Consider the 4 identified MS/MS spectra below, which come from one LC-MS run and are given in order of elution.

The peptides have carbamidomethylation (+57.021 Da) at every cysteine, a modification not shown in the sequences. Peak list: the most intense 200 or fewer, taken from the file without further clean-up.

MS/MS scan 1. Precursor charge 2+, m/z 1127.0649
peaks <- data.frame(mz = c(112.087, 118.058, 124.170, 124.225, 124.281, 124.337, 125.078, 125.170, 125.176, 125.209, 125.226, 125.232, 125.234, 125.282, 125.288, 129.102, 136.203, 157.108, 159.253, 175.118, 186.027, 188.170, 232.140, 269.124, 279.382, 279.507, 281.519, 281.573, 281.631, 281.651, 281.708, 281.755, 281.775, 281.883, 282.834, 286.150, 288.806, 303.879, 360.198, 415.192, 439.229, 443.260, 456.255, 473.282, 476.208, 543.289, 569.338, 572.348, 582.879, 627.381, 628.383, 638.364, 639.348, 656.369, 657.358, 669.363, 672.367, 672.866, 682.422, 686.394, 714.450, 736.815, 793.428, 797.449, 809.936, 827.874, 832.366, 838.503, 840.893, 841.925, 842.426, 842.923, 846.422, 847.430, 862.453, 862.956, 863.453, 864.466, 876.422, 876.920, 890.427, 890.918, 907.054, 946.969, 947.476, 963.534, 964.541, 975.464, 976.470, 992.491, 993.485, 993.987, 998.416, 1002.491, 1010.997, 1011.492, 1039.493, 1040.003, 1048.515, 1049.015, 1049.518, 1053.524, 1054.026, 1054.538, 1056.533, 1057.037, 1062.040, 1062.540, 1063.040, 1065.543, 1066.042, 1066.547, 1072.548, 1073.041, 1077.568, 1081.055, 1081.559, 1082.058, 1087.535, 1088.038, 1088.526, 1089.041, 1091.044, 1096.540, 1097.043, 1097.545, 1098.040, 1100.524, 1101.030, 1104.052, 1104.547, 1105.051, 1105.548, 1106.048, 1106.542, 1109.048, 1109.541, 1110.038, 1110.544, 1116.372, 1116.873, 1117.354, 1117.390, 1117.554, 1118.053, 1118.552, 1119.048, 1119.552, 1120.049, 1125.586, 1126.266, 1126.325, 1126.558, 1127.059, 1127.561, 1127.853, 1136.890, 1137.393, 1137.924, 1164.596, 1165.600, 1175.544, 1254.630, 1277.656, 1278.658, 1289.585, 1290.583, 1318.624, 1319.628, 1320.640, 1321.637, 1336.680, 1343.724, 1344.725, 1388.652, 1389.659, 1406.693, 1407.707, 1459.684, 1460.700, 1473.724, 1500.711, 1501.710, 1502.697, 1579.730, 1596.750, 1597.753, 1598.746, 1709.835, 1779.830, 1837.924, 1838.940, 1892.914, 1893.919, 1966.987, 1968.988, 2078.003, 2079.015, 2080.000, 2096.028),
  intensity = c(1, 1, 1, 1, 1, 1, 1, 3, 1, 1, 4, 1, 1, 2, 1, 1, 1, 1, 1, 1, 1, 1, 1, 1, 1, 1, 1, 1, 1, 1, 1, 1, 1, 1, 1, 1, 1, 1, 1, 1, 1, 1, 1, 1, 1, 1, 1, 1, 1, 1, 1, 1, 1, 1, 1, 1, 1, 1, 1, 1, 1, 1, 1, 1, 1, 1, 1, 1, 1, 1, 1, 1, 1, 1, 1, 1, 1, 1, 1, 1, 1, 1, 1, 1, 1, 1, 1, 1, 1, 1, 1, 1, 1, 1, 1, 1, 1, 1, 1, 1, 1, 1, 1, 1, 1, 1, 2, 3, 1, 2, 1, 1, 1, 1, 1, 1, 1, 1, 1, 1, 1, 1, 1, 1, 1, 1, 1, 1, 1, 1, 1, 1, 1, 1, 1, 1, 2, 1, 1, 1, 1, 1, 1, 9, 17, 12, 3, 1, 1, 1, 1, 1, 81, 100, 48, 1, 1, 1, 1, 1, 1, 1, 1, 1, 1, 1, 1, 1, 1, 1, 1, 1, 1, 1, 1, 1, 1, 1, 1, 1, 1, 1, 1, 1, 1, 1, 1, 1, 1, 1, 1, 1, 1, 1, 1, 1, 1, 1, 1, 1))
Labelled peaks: 112.087: immonium R-NH3, 157.108: y1-H2O, 175.118: y1, 232.140: y2, 269.124: b2-NH3, 286.150: b2, 360.198: y3, 415.192: b3, 456.255: y4-NH3, 473.282: y4, 543.289: b4, 572.348: y5, 638.364: b5-H2O, 639.348: b5-NH3, 656.369: b5, 669.363: y6-NH3, 686.394: y6, 793.428: b6, 840.893: b14 2+, 846.422: y7, 847.430: y7 13C, 890.427: b15 2+, 946.969: b16 2+, 947.476: b16 2+ 13C, 963.534: b8, 964.541: b8 13C, 975.464: y8, 976.470: y8 13C, 1010.997: b17 2+, 1011.492: b17 2+ 13C, 1053.524: y18-NH3 2+, 1054.026: y18-NH3 2+ 13C, 1062.040: y18 2+, 1062.540: y18 2+ 13C, 1063.040: y18 2+ 13C2, 1077.568: b9, 1117.554: precursor-H2O 2+, 1118.053: precursor-NH3 2+, 1118.552: precursor-NH3 2+ 13C, 1119.048: precursor-NH3 2+ 13C2, 1119.552: precursor-NH3 2+ 13C3, 1126.558: precursor 2+, 1127.059: precursor 2+ 13C, 1127.561: precursor 2+ 13C2, 1175.544: y10, 1277.656: b11, 1278.658: b11 13C, 1289.585: y11, 1290.583: y11 13C, 1388.652: y12, 1389.659: y12 13C, 1406.693: b12, 1407.707: b12 13C, 1459.684: y13, 1460.700: y13 13C, 1579.730: y14-NH3, 1596.750: y14, 1597.753: y14 13C, 1598.746: y14 13C2, 1709.835: y15, 1779.830: b15, 1837.924: y16, 1838.940: y16 13C, 1892.914: b16, 1893.919: b16 13C, 1966.987: y17, 2078.003: b18, 2079.015: b18 13C
Candidates:
1) EREKLHAVNAEECNVLQGR isolated at M+1 (prob. 0.99)
Monoisotopic mass: 2251.1128 Da; Bonds covered: 17 of 18; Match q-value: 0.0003; Protein: Enoyl-CoA delta isomerase 2 (ECI2, O75521); Residues: 356-374

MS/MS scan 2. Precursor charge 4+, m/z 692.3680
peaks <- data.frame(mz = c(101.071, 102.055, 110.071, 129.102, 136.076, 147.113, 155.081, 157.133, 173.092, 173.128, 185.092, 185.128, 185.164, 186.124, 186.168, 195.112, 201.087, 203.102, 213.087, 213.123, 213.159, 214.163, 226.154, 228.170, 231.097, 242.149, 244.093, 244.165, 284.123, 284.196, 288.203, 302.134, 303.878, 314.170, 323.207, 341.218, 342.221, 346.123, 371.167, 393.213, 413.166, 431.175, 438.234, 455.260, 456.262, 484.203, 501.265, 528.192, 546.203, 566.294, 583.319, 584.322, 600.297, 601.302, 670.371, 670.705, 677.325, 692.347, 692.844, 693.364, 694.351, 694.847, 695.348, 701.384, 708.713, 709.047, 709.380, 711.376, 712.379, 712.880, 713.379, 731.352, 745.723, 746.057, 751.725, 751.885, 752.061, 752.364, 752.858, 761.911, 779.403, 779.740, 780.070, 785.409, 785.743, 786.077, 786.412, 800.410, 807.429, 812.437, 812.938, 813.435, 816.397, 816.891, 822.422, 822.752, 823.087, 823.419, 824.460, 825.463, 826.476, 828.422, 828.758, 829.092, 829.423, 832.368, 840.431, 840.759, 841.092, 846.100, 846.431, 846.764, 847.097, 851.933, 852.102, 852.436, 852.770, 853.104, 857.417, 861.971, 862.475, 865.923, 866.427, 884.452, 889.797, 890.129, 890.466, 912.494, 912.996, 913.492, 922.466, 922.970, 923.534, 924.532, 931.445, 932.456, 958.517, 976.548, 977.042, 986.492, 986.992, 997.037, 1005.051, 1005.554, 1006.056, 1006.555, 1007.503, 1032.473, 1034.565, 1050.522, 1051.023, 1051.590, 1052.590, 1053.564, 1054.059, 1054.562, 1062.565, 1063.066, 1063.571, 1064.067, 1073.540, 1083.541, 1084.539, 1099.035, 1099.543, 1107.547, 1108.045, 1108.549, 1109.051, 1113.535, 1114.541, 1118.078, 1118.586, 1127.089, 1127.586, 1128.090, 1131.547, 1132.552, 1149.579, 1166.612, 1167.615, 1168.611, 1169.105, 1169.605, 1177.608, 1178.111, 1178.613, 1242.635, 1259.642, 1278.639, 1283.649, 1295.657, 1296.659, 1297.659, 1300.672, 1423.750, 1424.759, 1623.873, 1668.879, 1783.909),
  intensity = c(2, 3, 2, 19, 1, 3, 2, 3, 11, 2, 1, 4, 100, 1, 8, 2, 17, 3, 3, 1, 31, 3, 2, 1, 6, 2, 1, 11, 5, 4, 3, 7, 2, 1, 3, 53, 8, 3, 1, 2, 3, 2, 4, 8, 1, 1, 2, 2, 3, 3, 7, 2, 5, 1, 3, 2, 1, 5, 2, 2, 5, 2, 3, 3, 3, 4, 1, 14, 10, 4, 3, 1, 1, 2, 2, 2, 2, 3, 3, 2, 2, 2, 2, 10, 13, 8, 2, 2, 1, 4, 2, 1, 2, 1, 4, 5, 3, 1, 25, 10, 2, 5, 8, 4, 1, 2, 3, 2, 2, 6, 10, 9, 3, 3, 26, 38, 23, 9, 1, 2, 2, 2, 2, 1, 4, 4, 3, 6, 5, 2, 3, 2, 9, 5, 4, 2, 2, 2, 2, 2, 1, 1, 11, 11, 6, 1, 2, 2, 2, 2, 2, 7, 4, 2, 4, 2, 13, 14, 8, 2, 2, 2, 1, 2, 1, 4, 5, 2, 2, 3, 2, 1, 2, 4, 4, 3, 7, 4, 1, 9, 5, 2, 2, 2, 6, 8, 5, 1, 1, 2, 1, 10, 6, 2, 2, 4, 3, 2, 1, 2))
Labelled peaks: 101.071: immonium Q, 102.055: immonium E, 129.102: y1-H2O, 147.113: y1, 157.133: int IA-CO, 173.092: int AE-CO, 185.128: int IA, 185.164: a2, 186.124: int GK, 186.168: a2 13C, 195.112: int PP, 201.087: int AE, 203.102: int ET-CO, 213.087: int ET-H2O, 213.159: b2, 214.163: b2 13C, 226.154: y2-H2O, 228.170: int VK, 231.097: int ET, 242.149: int LQ, 244.093: int DQ, 244.165: y2, 284.123: int AET-H2O, 284.196: b3, 302.134: int AET, 314.170: int IAE, 323.207: y3-H2O, 341.218: y3, 342.221: y3 13C, 346.123: int TEN[Deamidated], 371.167: int QQN, 431.175: int AETE, 438.234: y4-NH3, 455.260: y4, 456.262: y4 13C, 566.294: y5-NH3, 583.319: y5, 584.322: y5 13C, 670.371: y18 3+, 670.705: y18 3+ 13C, 694.351: y6-NH3, 708.713: y19 3+, 709.047: y19 3+ 13C, 709.380: y19 3+ 13C2, 711.376: y6, 712.379: y6 13C, 713.379: y6 13C2, 751.725: y20 3+, 752.061: y20 3+ 13C, 761.911: y13 2+, 785.409: y21 3+, 785.743: y21 3+ 13C, 786.077: y21 3+ 13C2, 786.412: y21 3+ 13C3, 807.429: y7-NH3, 812.437: y14 2+, 812.938: y14 2+ 13C, 813.435: y14 2+ 13C2, 824.460: y7, 825.463: y7 13C, 828.422: y22 3+, 828.758: y22 3+ 13C, 829.092: y22 3+ 13C2, 829.423: y22 3+ 13C3, 852.102: y23 3+, 852.436: y23 3+ 13C, 852.770: y23 3+ 13C2, 853.104: y23 3+ 13C3, 861.971: y15 2+, 862.475: y15 2+ 13C, 889.797: y24 3+, 890.129: y24 3+ 13C, 890.466: y24 3+ 13C2, 912.494: y16 2+, 912.996: y16 2+ 13C, 913.492: y16 2+ 13C2, 922.466: b17 2+, 922.970: b17 2+ 13C, 923.534: y8, 924.532: y8 13C, 976.548: y17 2+, 977.042: y17 2+ 13C, 1005.051: y18 2+, 1005.554: y18 2+ 13C, 1006.056: y18 2+ 13C2, 1006.555: y18 2+ 13C3, 1034.565: y9-NH3, 1051.590: y9, 1052.590: y9 13C, 1053.564: y19-H2O 2+, 1054.059: y19-NH3 2+, 1054.562: y19-NH3 2+ 13C, 1062.565: y19 2+, 1063.066: y19 2+ 13C, 1063.571: y19 2+ 13C2, 1064.067: y19 2+ 13C3, 1118.078: y20-H2O 2+, 1118.586: y20-H2O 2+ 13C, 1127.089: y20 2+, 1127.586: y20 2+ 13C, 1128.090: y20 2+ 13C2, 1149.579: y10-NH3, 1166.612: y10, 1167.615: y10 13C, 1168.611: y10 13C2, 1169.605: y10 13C3, 1177.608: y21 2+, 1178.111: y21 2+ 13C, 1178.613: y21 2+ 13C2, 1278.639: y11-NH3, 1295.657: y11, 1296.659: y11 13C, 1297.659: y11 13C2, 1423.750: y12, 1424.759: y12 13C, 1623.873: y14
Candidates:
1) VIAETEN[Deamidated]GKTVTVKEDQVLQQNPPK (prob. 0.98)
Monoisotopic mass: 2765.4447 Da; Bonds covered: 24 of 24; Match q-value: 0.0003; Protein: Myosin-6 (MYH6, P13533); Residues: 59-83

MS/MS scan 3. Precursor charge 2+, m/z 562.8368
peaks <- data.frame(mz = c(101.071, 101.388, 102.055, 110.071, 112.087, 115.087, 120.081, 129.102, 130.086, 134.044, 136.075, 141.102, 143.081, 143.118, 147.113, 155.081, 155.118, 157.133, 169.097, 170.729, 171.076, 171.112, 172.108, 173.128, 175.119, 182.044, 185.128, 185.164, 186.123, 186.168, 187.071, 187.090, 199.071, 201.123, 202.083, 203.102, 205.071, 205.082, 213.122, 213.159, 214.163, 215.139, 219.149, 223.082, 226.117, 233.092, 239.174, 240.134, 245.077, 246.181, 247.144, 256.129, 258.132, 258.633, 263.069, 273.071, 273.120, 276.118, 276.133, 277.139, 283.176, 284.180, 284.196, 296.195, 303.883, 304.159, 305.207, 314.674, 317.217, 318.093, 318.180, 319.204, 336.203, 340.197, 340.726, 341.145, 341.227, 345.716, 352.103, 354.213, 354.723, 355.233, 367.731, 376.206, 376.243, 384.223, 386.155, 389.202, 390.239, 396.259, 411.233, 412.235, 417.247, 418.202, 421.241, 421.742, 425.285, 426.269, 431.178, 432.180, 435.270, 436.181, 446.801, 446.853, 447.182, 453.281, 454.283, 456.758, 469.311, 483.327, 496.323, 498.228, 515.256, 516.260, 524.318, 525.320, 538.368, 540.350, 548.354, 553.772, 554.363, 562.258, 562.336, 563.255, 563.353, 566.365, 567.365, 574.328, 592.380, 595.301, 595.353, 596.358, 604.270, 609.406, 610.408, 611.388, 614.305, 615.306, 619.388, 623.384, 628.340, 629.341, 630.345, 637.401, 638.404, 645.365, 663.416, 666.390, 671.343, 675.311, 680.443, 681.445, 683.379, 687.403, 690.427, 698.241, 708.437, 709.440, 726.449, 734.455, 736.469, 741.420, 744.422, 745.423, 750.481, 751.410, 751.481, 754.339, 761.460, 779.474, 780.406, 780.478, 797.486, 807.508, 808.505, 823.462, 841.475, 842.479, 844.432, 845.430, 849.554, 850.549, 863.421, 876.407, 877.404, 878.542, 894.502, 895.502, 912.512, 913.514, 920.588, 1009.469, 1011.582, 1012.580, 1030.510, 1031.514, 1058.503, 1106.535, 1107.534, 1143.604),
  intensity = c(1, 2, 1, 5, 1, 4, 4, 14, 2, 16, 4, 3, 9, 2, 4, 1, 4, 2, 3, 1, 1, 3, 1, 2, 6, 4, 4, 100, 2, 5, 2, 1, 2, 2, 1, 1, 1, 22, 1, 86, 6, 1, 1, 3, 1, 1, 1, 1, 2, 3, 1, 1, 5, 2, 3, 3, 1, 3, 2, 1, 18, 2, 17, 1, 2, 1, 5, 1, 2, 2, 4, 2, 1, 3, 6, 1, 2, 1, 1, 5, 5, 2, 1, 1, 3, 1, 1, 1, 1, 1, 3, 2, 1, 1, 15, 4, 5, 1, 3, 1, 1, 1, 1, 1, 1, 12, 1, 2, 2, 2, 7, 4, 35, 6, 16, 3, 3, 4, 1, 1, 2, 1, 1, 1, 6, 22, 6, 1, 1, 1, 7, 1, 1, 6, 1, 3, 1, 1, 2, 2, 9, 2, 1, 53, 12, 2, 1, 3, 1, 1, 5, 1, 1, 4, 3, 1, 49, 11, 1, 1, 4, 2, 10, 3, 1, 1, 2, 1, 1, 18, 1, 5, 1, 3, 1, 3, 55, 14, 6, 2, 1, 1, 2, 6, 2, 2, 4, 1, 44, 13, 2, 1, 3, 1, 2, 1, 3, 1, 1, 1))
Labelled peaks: 115.087: int AA-CO, 134.044: y1, 141.102: int AP-CO, 143.081: int AA, 143.118: int VA-CO, 155.081: int PG, 157.133: int LA-CO, 169.097: int AP, 171.112: int VA, 185.128: int LA, 185.164: a2, 186.123: int GK, 186.168: a2 13C, 187.071: y2-H2O, 205.082: y2, 213.159: b2, 214.163: b2 13C, 226.117: int APG, 276.118: y3, 283.176: int PGK, 284.180: int PGK 13C, 284.196: b3, 340.197: int PGKG, 354.213: int APGK, 355.233: int GILA, 389.202: y4, 421.241: y9 2+, 421.742: y9 2+ 13C, 453.281: int PGKGI, 454.283: int PGKGI 13C, 456.758: y10 2+, 538.368: a6, 548.354: b6-H2O, 566.365: b6, 567.365: b6 13C, 623.384: b7, 687.403: y7, 736.469: b8, 744.422: y8, 745.423: y8 13C, 823.462: y9-H2O, 841.475: y9, 842.479: y9 13C, 849.554: b9, 850.549: b9 13C, 894.502: y10-H2O, 895.502: y10-H2O 13C, 912.512: y10, 913.514: y10 13C, 920.588: b10, 1011.582: y11, 1012.580: y11 13C
Candidates:
1) IVAPGKGILAAD (prob. 0.99)
Monoisotopic mass: 1123.6601 Da; Bonds covered: 11 of 11; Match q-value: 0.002; Specificity: one end was not made by the enzyme

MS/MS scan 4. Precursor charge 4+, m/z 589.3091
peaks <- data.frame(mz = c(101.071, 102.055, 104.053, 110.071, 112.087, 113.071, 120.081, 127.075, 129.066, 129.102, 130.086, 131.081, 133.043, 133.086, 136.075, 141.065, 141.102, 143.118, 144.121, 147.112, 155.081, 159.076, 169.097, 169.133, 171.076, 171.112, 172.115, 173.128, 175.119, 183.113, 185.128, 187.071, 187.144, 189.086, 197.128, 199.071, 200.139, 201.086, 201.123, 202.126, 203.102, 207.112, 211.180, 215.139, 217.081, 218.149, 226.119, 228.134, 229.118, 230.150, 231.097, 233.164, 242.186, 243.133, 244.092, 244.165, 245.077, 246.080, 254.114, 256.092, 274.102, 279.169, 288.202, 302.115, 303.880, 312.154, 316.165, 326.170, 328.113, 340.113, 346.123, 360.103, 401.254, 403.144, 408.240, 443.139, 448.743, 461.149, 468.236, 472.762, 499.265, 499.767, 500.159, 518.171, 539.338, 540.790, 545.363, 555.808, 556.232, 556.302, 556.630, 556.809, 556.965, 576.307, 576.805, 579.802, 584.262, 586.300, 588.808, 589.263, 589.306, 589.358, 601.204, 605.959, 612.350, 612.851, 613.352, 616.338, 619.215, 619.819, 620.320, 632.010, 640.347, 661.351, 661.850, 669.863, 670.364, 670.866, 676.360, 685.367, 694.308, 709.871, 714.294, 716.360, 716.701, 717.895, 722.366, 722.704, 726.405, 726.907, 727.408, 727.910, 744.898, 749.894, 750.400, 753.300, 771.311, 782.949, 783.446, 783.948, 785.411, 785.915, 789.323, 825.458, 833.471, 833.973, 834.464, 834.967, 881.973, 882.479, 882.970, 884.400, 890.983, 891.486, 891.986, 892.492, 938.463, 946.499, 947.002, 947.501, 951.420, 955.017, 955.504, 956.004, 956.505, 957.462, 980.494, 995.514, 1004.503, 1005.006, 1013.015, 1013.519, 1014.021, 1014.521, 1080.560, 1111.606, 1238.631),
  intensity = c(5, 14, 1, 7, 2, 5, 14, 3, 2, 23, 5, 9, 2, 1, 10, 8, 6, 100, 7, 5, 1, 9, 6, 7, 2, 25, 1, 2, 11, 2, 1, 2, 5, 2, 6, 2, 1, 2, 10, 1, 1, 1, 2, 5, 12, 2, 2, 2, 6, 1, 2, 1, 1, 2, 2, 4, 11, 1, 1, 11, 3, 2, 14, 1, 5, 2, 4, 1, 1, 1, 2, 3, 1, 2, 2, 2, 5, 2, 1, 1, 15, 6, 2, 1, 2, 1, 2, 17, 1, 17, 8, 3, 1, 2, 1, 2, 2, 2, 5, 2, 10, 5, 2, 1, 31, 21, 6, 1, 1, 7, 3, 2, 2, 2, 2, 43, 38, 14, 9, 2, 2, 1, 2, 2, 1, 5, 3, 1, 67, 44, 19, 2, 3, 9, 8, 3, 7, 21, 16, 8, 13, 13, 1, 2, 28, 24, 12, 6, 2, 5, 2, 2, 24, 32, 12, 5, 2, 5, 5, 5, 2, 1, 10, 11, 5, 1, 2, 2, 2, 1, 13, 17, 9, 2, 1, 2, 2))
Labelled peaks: 101.071: immonium Q, 102.055: immonium E, 110.071: immonium H, 112.087: immonium R-NH3, 131.081: int GT-CO, 141.065: int GT-H2O, 143.118: a2, 144.121: a2 13C, 159.076: int GT, 171.112: b2, 172.115: b2 13C, 175.119: y1, 187.144: int TI-CO, 189.086: int TD-CO, 197.128: int TI-H2O, 199.071: int TD-H2O, 200.139: a3, 201.123: int ID-CO, 202.126: int ID-CO 13C, 215.139: int TI, 217.081: int TD, 228.134: b3, 229.118: int ID, 245.077: int DE, 246.080: int DE 13C, 256.092: int GTD-H2O, 274.102: int GTD, 328.113: int TDE-H2O, 346.123: int TDE, 360.103: int DED, 403.144: int GTDE, 448.743: y7 2+, 461.149: int TDED, 499.265: y8 2+, 499.767: y8 2+ 13C, 555.808: y9 2+, 612.350: y10 2+, 612.851: y10 2+ 13C, 613.352: y10 2+ 13C2, 661.351: y11-NH3 2+, 661.850: y11-NH3 2+ 13C, 669.863: y11 2+, 670.364: y11 2+ 13C, 670.866: y11 2+ 13C2, 717.895: y12-NH3 2+, 726.405: y12 2+, 726.907: y12 2+ 13C, 727.408: y12 2+ 13C2, 727.910: y12 2+ 13C3, 771.311: b8-H2O, 782.949: y13 2+, 783.446: y13 2+ 13C, 783.948: y13 2+ 13C2, 789.323: b8, 833.471: y14 2+, 833.973: y14 2+ 13C, 881.973: y15-H2O 2+, 882.479: y15-NH3 2+, 884.400: b9-H2O, 890.983: y15 2+, 891.486: y15 2+ 13C, 891.986: y15 2+ 13C2, 892.492: y15 2+ 13C3, 946.499: y16-H2O 2+, 947.002: y16-H2O 2+ 13C, 947.501: y16-H2O 2+ 13C2, 955.504: y16 2+, 956.004: y16 2+ 13C, 956.505: y16 2+ 13C2, 980.494: y8-NH3, 1004.503: y17-NH3 2+, 1005.006: y17-NH3 2+ 13C, 1013.015: y17 2+, 1013.519: y17 2+ 13C, 1014.021: y17 2+ 13C2, 1014.521: y17 2+ 13C3
Candidates:
1) GLGTDEDTIIDIITHRSNVQR isolated at M+1 (prob. 0.99)
Monoisotopic mass: 2352.2034 Da; Bonds covered: 14 of 20; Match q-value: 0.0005; Protein: Annexin A6 (ANXA6, P08133); Residues: 378-398

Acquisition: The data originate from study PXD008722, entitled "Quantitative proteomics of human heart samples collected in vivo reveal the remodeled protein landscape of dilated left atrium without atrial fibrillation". The sample material stems from Homo sapiens. Conditions of this sample: material: right atrium biopsy; clinical group: mitral valve regurgitation; fraction: 12. Peptides were produced with trypsin as the protease. Mass spectrometer: Q Exactive. Fragmentation method: HCD.